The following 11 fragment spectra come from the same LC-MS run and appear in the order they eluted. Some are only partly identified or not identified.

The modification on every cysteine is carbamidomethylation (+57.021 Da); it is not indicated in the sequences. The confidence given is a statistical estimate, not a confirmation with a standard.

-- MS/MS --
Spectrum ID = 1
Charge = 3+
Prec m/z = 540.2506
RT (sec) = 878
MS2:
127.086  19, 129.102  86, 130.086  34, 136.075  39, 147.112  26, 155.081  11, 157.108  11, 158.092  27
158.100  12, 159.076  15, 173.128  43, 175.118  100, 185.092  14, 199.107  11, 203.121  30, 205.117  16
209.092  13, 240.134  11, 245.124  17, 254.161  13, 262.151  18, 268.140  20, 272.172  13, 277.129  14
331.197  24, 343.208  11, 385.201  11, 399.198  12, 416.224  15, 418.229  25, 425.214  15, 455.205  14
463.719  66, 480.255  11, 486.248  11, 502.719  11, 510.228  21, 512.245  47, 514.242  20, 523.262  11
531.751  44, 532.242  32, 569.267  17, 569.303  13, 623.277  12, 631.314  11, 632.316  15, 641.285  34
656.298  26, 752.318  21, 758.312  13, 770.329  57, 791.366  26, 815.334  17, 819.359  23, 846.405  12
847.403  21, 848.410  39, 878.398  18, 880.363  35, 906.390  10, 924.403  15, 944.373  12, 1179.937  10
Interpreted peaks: y1 +K = 147.112, y3 +PS = 331.197, y4 +S = 418.229, b2 +RP = 254.161, b3 +M = 385.201, b4 +E = 514.242, b6 +ED = 758.312, b7 +G = 815.334, b8 +E = 944.373, y1-H2O = 129.102, y1-NH3 = 130.086, a4 = 486.248
Best candidate: RPMEEDGEEKSPSK
Conf.: highly likely
PTMs: none
Chemical formula: C65H107N19O27S
Cleavages seen: 9 of 13
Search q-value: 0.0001

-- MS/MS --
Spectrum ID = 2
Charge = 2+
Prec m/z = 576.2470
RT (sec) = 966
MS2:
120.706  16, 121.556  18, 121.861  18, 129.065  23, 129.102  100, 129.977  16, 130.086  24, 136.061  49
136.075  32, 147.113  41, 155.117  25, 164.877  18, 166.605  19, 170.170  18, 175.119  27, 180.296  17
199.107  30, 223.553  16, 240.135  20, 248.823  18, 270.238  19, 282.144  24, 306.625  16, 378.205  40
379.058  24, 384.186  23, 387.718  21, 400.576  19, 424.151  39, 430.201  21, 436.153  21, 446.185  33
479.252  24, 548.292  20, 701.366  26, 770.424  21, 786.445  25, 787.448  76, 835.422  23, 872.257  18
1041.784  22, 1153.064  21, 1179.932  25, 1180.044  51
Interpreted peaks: none
Best candidate: none found

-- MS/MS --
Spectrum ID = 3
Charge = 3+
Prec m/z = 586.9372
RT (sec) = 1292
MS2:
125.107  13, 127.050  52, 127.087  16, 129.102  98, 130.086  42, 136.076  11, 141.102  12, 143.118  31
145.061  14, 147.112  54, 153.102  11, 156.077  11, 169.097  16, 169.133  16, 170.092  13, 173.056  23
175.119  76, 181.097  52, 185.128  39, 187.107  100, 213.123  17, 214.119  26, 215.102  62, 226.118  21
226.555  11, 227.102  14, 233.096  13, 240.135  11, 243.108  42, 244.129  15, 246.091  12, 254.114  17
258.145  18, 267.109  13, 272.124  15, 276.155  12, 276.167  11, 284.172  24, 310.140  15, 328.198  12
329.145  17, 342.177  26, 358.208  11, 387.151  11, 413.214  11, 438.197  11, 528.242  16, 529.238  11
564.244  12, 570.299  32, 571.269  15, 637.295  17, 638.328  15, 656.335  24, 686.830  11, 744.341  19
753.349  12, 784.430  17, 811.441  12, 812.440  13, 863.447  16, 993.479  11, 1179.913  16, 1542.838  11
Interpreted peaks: y1 +K = 147.112, y2 +H = 284.172, y3 +E = 413.214, y4 +D = 528.242, y5 +K = 656.335, y6 +K = 784.430, y10^2 = 637.295, y11^2 +V = 686.830, y12^2 +D = 744.341, b2 +GD = 173.056, b3 +V = 272.124, b4 +D = 387.151, y1-H2O = 129.102, y1-NH3 = 130.086, y5-H2O = 638.328, y9-H2O^2 = 571.269, b3-H2O = 254.114, a2 = 145.061, a3 = 244.129, internal DVN = 329.145
Best candidate: GDVDVNMEDKKDEHK
Conf.: almost certain
PTMs: none
Chemical formula: C71H115N21O29S
Cleavages seen: 10 of 14
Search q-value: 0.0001

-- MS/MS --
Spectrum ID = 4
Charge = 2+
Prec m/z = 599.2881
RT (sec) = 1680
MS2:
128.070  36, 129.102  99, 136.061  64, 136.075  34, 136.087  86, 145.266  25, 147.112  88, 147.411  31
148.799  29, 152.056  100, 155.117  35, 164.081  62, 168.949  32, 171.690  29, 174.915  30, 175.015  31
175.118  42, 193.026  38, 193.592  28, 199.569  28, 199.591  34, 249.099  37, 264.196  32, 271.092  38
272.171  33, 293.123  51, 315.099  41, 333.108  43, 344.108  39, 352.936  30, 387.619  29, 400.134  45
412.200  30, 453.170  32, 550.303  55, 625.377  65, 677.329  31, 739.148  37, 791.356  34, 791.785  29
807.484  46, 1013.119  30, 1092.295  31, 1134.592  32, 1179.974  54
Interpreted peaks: none
Best candidate: unknown

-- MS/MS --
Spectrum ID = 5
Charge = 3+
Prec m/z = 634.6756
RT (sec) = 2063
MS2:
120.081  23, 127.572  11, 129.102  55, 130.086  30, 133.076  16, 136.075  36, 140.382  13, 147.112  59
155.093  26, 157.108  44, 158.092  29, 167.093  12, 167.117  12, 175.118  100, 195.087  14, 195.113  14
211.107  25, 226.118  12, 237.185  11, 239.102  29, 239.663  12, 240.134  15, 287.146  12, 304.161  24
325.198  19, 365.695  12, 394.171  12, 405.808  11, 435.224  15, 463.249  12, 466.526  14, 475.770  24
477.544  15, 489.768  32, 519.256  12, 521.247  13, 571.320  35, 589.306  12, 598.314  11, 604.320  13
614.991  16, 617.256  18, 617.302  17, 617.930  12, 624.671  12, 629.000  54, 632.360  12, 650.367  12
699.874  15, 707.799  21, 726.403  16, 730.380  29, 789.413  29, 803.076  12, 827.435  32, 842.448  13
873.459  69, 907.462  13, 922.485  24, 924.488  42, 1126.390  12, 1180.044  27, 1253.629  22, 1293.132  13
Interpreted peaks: y1 +R = 175.118, y7 = 730.380, y7^2 = 365.695, y8 +P = 827.435, y9 +P = 924.488, y12 +PTM = 1253.629, y15^2 +PAR = 789.413, y17^2 +PA = 873.459, b3 +RPA = 325.198, b9^2 = 489.768, y1-H2O = 157.108, y1-NH3 = 158.092, y9-NH3 = 907.462, b6-NH3 = 632.360, precursor-NH3^3 = 629.000, internal APA = 240.134
Best candidate: RPAPARPTMPPPQVSGSR
Conf.: highly likely
PTMs: none
Chemical formula: C81H136N28O23S
Cleavages seen: 7 of 17
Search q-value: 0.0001

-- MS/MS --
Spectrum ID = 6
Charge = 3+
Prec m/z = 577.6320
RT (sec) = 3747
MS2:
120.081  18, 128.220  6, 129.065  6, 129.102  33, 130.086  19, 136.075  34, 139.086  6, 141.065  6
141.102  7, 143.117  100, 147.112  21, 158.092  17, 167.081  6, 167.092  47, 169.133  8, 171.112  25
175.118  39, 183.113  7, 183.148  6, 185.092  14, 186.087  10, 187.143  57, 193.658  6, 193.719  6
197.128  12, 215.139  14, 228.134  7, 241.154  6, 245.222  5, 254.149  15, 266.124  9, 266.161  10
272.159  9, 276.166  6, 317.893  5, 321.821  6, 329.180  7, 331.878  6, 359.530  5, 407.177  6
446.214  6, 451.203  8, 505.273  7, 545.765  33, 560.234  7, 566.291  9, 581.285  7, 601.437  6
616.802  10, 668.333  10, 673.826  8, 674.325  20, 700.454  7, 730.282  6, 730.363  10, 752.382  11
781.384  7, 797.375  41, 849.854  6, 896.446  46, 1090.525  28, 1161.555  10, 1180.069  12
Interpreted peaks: none
Best candidate: none found

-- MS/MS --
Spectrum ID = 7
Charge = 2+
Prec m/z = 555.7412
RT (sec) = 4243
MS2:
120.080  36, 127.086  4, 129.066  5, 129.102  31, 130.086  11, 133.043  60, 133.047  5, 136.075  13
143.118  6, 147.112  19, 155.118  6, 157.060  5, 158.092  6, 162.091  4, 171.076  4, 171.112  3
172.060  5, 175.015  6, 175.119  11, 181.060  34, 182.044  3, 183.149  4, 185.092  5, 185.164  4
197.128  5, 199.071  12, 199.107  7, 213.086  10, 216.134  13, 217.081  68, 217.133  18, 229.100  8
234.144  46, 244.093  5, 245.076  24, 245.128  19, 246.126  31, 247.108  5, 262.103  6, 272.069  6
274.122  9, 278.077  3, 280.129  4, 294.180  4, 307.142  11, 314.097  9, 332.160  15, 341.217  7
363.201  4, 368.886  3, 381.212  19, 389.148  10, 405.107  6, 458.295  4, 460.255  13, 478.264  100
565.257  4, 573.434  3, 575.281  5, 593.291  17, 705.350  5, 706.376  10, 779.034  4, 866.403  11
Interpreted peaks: y1 +K = 147.112, y2 +S = 234.144, y3 +F = 381.212, y4 +P = 478.264, y5 +D = 593.291, y6 +I = 706.376, y7 +C = 866.403, b2 +DE = 245.076, b3 +C = 405.107, y1-H2O = 129.102, y1-NH3 = 130.086, y2-H2O = 216.134, y3-H2O = 363.201, y4-H2O = 460.255, y5-H2O = 575.281, a2 = 217.081, internal DP-CO = 185.092, internal DP = 213.086, internal PF-CO = 217.133, internal PF = 245.128, internal CI-CO = 246.126, internal CI = 274.122, internal PFS = 332.160, internal CID = 389.148, immonium F = 120.080, immonium C(cam) = 133.043
Best candidate: DECIDPFSK
Conf.: almost certain
PTMs: only the fixed ones
Chemical formula: C47H71N11O18S
Cleavages seen: 7 of 8
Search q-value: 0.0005

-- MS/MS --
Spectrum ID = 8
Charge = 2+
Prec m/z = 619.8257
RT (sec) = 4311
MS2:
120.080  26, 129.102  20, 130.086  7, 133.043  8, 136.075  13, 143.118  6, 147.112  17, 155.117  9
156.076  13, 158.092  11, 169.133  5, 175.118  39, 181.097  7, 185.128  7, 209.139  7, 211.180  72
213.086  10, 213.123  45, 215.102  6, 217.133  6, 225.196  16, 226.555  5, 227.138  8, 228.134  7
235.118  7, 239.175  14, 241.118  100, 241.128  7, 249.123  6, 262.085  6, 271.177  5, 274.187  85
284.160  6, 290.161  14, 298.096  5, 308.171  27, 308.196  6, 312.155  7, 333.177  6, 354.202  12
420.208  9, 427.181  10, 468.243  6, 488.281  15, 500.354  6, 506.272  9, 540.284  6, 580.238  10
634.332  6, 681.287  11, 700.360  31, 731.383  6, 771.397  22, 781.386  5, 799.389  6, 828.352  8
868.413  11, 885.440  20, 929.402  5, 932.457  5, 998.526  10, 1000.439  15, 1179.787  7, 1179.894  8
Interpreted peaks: none
Best candidate: none found

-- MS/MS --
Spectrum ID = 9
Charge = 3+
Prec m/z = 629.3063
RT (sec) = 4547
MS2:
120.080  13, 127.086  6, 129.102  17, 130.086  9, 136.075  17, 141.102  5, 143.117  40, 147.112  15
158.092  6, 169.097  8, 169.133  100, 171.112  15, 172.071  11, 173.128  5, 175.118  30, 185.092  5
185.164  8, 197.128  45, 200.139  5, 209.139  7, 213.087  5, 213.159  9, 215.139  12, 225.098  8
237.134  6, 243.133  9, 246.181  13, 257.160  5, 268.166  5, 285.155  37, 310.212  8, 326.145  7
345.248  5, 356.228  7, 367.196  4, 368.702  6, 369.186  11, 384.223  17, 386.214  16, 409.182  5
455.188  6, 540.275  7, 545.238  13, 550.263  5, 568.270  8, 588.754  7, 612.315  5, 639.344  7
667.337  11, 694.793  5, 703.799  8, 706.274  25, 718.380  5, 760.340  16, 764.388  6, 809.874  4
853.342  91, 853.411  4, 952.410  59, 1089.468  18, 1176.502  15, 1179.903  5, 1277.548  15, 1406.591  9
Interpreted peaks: y1 +R = 175.118, y3 +PN = 386.214, y5 +CC = 706.274, y6 +F = 853.342, y7 +V = 952.410, y8 +H = 1089.468, y8^2 = 545.238, y9 +S = 1176.502, y9^2 = 588.754, y10 +T = 1277.548, y11 +E = 1406.591, y11^2 = 703.799, y12^2 +L = 760.340, y13^2 +V = 809.874, b2 +VA = 171.112, b3 +P = 268.166, y1-NH3 = 158.092, y3-NH3 = 369.186, y11-H2O^2 = 694.793, a2 = 143.117, internal AP-CO = 141.102, internal AP = 169.097, internal PV-CO = 169.133, internal VL-CO = 185.164, internal PV = 197.128, internal HV-CO = 209.139, internal VL = 213.159, internal LE-CO = 215.139, internal SH = 225.098, internal HV = 237.134, internal LE = 243.133, internal PVL = 310.212, internal TSH = 326.145, internal ETSH = 455.188, immonium F = 120.080
Best candidate: VAPVLETSHVFCCPNR
Conf.: almost certain
PTMs: only the fixed ones
Chemical formula: C81H128N24O24S2
Cleavages seen: 12 of 15
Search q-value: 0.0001

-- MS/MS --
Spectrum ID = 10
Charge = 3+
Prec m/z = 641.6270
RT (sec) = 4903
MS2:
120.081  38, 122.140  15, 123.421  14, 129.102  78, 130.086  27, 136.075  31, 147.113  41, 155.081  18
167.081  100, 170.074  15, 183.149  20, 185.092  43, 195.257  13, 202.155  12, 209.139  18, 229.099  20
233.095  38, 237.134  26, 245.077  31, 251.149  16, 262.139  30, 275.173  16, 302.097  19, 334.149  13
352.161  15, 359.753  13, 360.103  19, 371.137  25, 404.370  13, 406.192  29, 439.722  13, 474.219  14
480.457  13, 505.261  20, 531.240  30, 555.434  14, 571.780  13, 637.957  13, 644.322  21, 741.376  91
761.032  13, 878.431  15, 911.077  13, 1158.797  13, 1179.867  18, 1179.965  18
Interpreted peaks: y1 +K = 147.113, y2 +D = 262.139, y4 +PD = 474.219, y5 +G = 531.240, y6 +L = 644.322, y7 +P = 741.376, y8 +H = 878.431, y8^2 = 439.722, y1-H2O = 129.102, y1-NH3 = 130.086, y4-NH3^2 = 229.099, b3-H2O = 371.137, a2 = 233.095, internal ADD = 302.097, internal DDE = 360.103
Best candidate: EMQADDELLHPLGPDDK
Conf.: highly likely
PTMs: none
Chemical formula: C81H127N21O31S
Cleavages seen: 7 of 16
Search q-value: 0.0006

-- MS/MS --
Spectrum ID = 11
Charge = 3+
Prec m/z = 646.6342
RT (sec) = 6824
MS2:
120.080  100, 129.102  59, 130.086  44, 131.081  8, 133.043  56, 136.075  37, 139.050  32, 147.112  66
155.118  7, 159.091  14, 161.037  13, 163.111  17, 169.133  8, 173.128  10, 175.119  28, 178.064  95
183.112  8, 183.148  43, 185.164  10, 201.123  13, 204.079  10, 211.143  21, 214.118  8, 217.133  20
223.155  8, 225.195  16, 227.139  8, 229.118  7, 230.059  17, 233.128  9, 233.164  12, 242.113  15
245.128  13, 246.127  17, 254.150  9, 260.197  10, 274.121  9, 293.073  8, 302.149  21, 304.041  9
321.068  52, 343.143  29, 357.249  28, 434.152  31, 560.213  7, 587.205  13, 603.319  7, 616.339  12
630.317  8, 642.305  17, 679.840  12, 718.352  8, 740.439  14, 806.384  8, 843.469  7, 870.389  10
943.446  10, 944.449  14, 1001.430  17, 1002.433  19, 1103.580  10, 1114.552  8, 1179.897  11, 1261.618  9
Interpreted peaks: y1 +K = 147.112, y2 +I = 260.197, y3 +P = 357.249, y7 = 806.384, y8 +H = 943.446, b2 +CC = 321.068, b3 +L = 434.152, y1-H2O = 129.102, y1-NH3 = 130.086, a1 = 133.043, a2 = 293.073, internal PFG = 302.149, immonium F = 120.080
Best candidate: CCLFPFGLHCTGMPIK
Conf.: highly likely
PTMs: only the fixed ones
Chemical formula: C86H132N22O21S4
Cleavages seen: 7 of 15
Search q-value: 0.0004

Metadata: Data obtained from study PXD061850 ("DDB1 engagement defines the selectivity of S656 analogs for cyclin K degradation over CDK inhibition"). Derived from Homo sapiens. The sample: strain: OCI-AML5; material: cells. The proteins underwent trypsin digestion. Spectra were recorded on Q Exactive HF using HCD fragmentation.